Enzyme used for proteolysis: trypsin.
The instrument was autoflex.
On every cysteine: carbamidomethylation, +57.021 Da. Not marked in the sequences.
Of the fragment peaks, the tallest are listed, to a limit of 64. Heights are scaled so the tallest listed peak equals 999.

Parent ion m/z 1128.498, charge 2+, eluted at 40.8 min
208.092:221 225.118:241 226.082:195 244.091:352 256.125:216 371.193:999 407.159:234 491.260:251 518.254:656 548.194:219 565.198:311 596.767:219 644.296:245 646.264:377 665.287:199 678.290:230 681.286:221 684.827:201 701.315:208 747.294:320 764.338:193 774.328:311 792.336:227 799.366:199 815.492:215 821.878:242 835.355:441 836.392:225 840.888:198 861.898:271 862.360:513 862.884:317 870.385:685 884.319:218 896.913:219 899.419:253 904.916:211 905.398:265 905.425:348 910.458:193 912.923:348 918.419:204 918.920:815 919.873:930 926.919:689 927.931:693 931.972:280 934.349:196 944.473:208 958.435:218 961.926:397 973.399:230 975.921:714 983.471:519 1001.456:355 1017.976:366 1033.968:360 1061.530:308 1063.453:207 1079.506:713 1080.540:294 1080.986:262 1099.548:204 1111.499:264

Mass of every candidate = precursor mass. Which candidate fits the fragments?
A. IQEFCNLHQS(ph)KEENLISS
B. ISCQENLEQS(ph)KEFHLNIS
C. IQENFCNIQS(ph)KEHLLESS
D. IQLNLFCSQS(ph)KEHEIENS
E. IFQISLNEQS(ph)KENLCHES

Best fit: A

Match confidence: high, 98%
Labelled peaks:
m/z 371.193: b3
m/z 518.254: b4
m/z 678.290: b5
m/z 764.338: a6
m/z 774.328: b6-H2O
m/z 792.336: b6
m/z 862.360: b13²⁺
m/z 870.385: b14-H3PO4²⁺
m/z 905.425: b7
m/z 926.919: b15-H3PO4²⁺
m/z 975.921: b15²⁺
m/z 983.471: b16-H3PO4²⁺
m/z 1063.453: y17-NH3²⁺
m/z 1079.506: precursor-H3PO4²⁺